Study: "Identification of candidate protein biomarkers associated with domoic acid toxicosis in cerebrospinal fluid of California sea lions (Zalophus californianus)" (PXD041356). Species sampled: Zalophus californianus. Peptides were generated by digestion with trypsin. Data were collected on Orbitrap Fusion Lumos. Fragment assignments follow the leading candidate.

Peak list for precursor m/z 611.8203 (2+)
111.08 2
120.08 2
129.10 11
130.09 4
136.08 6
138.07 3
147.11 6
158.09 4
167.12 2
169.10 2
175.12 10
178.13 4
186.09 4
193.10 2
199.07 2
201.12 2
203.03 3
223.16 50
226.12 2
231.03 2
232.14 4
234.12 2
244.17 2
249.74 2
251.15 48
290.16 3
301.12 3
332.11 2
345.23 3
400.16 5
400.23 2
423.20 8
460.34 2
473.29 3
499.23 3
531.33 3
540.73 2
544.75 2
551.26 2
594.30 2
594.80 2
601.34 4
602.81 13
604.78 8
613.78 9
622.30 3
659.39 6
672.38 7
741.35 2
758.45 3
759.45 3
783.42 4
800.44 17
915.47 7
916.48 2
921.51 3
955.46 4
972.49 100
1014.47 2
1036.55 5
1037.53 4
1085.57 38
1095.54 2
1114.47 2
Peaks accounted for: 175.12 y1 +R | 232.14 y2 +G | 345.23 y3 +L | 473.29 y4 +Q | 601.34 y5 +Q | 672.38 y6 +A | 800.44 y7 +Q | 915.47 y8 +N[+0.9840] | 972.49 y9 +G | 1085.57 y10 +L | 251.15 b2 +HL | 423.20 b4 +GN[+0.9840] | 551.26 b5 +Q | 622.30 b6 +A | 158.09 y1-NH3 | 783.42 y7-NH3 | 955.46 y9-NH3 | 290.16 b3-H2O | 223.16 a2 | 594.30 a6 | 602.81 parent-H2O^2+ | 301.12 int(GN[+0.9840]Q)
Match: HLGN[+0.9840]QAQQLGR [very high]
Mods: deamidation on N4
Calculated monoisotopic mass: 1221.6214 Da
Mass error: +3.8 ppm
Bond coverage: 10 of 10
Protein: Acyl-coenzyme A thioesterase 13 (ACOT13, A0A6J2DNF0)
Position in protein: 137-147
Species: Zalophus californianus
Precursor neutral mass: 1221.626 Da
Order not shown by the fragments: none